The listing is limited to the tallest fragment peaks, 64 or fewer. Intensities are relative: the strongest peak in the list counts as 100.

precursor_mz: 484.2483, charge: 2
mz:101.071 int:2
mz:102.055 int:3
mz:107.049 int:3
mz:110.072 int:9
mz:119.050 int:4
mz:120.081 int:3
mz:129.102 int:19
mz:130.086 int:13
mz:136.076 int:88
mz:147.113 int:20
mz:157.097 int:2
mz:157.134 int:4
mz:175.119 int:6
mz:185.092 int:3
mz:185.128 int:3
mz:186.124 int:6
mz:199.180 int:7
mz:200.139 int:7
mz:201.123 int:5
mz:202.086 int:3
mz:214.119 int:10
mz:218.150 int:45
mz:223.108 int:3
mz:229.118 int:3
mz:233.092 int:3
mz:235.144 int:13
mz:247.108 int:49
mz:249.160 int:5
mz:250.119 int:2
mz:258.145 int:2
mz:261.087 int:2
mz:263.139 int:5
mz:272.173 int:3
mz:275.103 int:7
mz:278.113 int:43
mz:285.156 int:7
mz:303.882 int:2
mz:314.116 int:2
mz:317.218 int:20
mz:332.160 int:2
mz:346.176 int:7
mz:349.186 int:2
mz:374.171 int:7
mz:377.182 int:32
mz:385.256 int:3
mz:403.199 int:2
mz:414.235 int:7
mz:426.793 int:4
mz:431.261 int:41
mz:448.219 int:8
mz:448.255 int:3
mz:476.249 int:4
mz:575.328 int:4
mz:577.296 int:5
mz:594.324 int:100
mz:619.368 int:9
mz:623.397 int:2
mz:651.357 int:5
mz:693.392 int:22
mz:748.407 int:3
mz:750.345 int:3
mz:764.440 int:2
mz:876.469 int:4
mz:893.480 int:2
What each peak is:
594.324 → y5+
136.076 → imm Y
247.108 → a2+
218.150 → y2+
278.113 → int(YN)
431.261 → y4+
377.182 → int(VYN)
693.392 → y6+
317.218 → y3+
147.113 → y1+
129.102 → y1-H2O+
235.144 → int(YV-CO)
130.086 → y1-NH3+
214.119 → int(NV)
448.219 → int(YNVA)
374.171 → b3+
285.156 → int(NVA)
346.176 → a3+
200.139 → y2-H2O+
414.235 → y4-NH3+
275.103 → b2+
186.124 → int(NV-CO)
201.123 → y2-NH3+
577.296 → y5-NH3+
263.139 → int(YV)
476.249 → int(VYNV)
750.345 → b6+
250.119 → int(YN-CO)
101.071 → imm Q
Putative peptide: (-17.03)-QYVYNVAK
P(correct): 99%
Mods: cyclisation to pyroglutamate on the N-terminus
Explained intensity: 83%
Bonds covered: 6 of 7
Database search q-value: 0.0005
Protein match: Isovaleryl-CoA dehydrogenase, mitochondrial (IVD, P26440)

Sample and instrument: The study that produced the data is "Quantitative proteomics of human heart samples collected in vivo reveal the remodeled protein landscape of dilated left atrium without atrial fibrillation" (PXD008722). Source species: Homo sapiens. Cleavage enzyme: trypsin. Mass spectrometer: Q Exactive. Fragmentation method: HCD.